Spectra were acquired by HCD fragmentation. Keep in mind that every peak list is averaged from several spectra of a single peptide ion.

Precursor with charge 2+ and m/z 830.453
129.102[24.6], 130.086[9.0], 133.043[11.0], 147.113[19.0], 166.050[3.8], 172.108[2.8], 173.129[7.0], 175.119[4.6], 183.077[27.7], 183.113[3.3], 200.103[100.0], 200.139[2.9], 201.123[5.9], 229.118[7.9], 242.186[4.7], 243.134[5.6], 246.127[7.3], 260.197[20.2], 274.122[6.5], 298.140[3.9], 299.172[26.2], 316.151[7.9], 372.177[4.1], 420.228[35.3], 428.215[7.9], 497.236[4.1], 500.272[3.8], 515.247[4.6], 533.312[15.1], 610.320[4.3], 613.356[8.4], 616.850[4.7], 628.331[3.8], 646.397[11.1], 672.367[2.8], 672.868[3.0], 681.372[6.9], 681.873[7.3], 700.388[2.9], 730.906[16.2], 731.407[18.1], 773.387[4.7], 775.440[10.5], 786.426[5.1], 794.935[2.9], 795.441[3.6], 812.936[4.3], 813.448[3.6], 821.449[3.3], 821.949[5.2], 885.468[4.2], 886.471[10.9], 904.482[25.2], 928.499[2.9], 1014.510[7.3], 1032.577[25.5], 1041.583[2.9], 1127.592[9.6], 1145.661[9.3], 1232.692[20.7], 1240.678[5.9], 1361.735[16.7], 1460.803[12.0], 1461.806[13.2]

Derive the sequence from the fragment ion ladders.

Taking the precursor at m/z 830.453 with its charge of 2+, we get a neutral mass of 1658.891 Da.

Series: y; read from: C-terminus; start: water plus a proton (19.018):
y1 147.113: +128.095 = K
y2 260.197: +113.084 = L/I
y? 420.228: +160.031 = tentatively C + G, order unknown
y? 533.312: +113.084 = L/I
y? 646.397: +113.085 = L/I
y? 775.440: +129.043 = E
y? 904.482: +129.042 = E
y? 1032.577: +128.095 = K
y? 1145.661: +113.084 = L/I
y? 1232.692: +87.031 = S
y? 1361.735: +129.043 = E
y? 1460.803: +99.068 = V
What is left from the last y ion to MH+: 199.10 = tentatively A + Q, order unknown

Reading the b ions from the N-terminus, with a proton (1.007) as the start:
b2 200.103: +199.096 = tentatively A + Q, order unknown
b3 299.172: +99.069 = V
b4 428.215: +129.043 = E
b5 515.247: +87.032 = S
b6 628.331: +113.084 = L/I
b8 885.468: +257.137 = tentatively E + K, or R + T, order unknown
b9 1014.510: +129.042 = E
b10 1127.592: +113.082 = L/I
b11 1240.678: +113.086 = L/I
MH+ minus water minus the last b ion: 401.21 = a gap that this step does not resolve

So far the sequence reads <199.096>VESLKEELL<160.031>LK, with masses in place of the unread parts. L = Leu or Ile.

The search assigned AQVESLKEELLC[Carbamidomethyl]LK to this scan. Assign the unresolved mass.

199.096 = AQ (calculated 199.096)
160.031 = C[Carbamidomethyl] (calculated 160.031)
Whole peptide: calculated 1658.891 Da, measured 1658.891.

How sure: 99%
Peak identities: 147.11 -> y1 | 260.20 -> y2 | 420.23 -> y3 | 533.31 -> y4 | 646.40 -> y5 | 775.44 -> y6 | 904.48 -> y7 | 1032.58 -> y8 | 1145.66 -> y9 | 1232.69 -> y10 | 616.85 -> y10++ | 1361.74 -> y11 | 681.37 -> y11++ | 1460.80 -> y12 | 730.91 -> y12++ | 794.94 -> y13++ | 200.10 -> b2 | 299.17 -> b3 | 428.22 -> b4 | 515.25 -> b5 | 628.33 -> b6 | 885.47 -> b8 | 1014.51 -> b9 | 1127.59 -> b10 | 1240.68 -> b11 | 129.10 -> y1-H2O | 130.09 -> y1-NH3 | 242.19 -> y2-H2O | 886.47 -> y7-H2O | 672.37 -> y11-H2O++ | 786.43 -> y13-NH3++ | 183.08 -> b2-NH3 | 497.24 -> b5-H2O | 610.32 -> b6-H2O | 172.11 -> a2 | 821.45 -> precursor-H2O++ | 173.13 -> internal SL-CO | 183.11 -> internal SL-H2O | 201.12 -> internal SL | 229.12 -> internal VE | 243.13 -> internal EL | 246.13 -> internal LC[Carbamidomethyl]-CO | 274.12 -> internal LC[Carbamidomethyl] | 298.14 -> internal VES-H2O | 316.15 -> internal VES | 372.18 -> internal EEL | 500.27 -> internal LKEE | 133.04 -> imm(C(cam)) | 672.87 -> y11-H2O++ iso1 | 681.87 -> y11++ iso1 | 731.41 -> y12++ iso1 | 795.44 -> y13++ iso1 | 821.95 -> precursor-H2O++ iso1 | 1461.81 -> y12 iso1